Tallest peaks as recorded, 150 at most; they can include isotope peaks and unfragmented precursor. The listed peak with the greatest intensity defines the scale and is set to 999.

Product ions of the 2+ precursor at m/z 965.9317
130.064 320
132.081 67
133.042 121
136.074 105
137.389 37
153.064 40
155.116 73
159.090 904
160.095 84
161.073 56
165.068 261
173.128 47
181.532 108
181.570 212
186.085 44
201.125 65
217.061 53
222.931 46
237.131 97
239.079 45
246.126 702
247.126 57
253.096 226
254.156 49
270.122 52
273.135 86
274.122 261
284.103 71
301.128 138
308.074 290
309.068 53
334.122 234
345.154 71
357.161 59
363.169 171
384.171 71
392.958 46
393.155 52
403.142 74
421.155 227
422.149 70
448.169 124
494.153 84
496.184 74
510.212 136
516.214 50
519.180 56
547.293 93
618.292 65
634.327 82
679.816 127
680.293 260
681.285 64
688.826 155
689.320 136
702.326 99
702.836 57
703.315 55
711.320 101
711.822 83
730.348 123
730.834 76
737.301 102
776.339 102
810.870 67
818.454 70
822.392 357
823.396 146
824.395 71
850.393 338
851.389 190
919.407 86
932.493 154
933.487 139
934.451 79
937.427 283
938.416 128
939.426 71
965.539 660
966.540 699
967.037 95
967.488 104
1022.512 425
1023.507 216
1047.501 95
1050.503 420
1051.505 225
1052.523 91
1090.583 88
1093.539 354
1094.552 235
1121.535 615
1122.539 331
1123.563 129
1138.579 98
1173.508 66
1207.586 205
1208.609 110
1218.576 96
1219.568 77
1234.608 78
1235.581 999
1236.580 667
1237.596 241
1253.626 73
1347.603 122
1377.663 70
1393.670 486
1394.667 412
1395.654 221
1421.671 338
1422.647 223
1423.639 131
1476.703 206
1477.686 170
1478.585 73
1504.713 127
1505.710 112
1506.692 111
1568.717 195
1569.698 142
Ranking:
- GMDGYRGISLANWM(ox)C(cam)LA 99%
Modified residues: oxidation on M14 and carbamidomethylation on C15; Formula: C82H127N23O25S3; Calculated monoisotopic mass: 1929.8536 Da; Error: -2.4 ppm; Matched intensity: 46%; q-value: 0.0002; Protein's organism: Homo sapiens; Order not fixed by the main ion series: G1-R6, C15-A17
Ions assigned:
363.169 y3
510.212 y4
680.293 b6
737.301 b7
850.393 b8
937.427 b9
1050.503 b10
1121.535 b11
1235.581 b12
618.292 b12 2+
1421.671 b13
1568.717 b14
919.407 b9-H2O
1218.576 b12-NH3
702.326 b13-H2O 2+
1504.713 b14-CH4SO
776.339 b14-NH3 2+
161.073 a2
822.392 a8
1022.512 a10
1207.586 a12
1393.670 a13
448.169 NWM(ox) internal
494.153 WM(ox)C(cam) internal
133.042 C(cam) immonium
136.074 Y immonium
159.090 W immonium
160.095 W immonium iso1
823.396 a8 iso1
824.395 a8 iso2
1023.507 a10 iso1
1051.505 b10 iso1
1122.539 b11 iso1
1236.580 b12 iso1
1394.667 a13 iso1
1505.710 b14-CH4SO iso1

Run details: Biological source: Homo sapiens. Endogenous (native) tear fluid peptides were profiled to characterise circulating O-glycopeptides and how O-glycan proximity affects proteolytic cleavage. Tear fluid from two individual donors and one pooled sample was analysed label-free without enzymatic digestion. Tear proteins reduced (DTT) and alkylated (IAA), passed through 10 kDa filter; filtrate peptides desalted on Strata-X SPE; nanoLC on Ultimate3000 with Orbitrap Eclipse, HCD-product-dependent ETD/EThcD; Byonic search. Sample conditions: material: tear fluid; extract: endogenous peptides (10 kDa filtrate). Data were acquired on peptides that had not been treated with a protease. Precursors were fragmented using HCD; instrument: Orbitrap Eclipse.